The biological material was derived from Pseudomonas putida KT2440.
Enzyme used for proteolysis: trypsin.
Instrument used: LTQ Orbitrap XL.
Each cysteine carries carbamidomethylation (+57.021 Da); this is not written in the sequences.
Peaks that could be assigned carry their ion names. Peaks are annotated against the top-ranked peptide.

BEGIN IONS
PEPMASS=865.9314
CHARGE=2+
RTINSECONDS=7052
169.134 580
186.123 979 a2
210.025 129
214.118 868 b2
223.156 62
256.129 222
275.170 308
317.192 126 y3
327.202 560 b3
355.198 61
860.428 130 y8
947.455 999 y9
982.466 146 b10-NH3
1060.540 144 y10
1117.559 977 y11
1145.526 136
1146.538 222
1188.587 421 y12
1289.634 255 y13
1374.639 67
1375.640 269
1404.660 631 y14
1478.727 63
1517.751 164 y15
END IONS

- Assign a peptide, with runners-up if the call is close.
  NVLDTAGLSQQTADAAR
Reliability: high

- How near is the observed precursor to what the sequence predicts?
  m/z (calc) = 865.9370; error = -6.5 ppm.